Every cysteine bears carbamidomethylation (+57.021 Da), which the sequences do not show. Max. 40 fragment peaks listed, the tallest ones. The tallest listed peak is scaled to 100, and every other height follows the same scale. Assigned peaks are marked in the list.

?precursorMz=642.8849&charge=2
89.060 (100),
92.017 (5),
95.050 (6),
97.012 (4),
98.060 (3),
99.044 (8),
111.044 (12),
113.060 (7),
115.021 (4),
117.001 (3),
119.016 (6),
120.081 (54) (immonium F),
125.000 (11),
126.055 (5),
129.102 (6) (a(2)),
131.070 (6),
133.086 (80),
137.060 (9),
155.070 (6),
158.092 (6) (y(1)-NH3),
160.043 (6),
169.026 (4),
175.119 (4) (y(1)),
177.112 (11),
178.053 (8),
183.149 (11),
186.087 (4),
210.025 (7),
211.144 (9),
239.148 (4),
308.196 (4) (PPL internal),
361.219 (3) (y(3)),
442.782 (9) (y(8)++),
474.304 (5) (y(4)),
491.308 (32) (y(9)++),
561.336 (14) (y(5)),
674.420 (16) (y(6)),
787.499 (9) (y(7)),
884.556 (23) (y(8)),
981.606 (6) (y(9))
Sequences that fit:
1. VGFPPLLSIVSR (99%)
PTMs: none
Formula: C61H101N15O15
Matched intensity: 36%
Bond coverage: 8 of 11
Neutral mass: 1283.755 Da
Order not fixed by the main ion series: V1-F3, V10-S11

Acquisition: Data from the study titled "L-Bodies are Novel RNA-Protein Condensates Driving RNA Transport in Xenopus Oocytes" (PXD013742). The sample material stems from Xenopus laevis. Sample conditions: material: oocyte lysate, cross-linked, size-exclusion void-volume fractions; time: stage II oocyte. Digestion enzyme: trypsin. The experiment used Q Exactive as its mass spectrometer.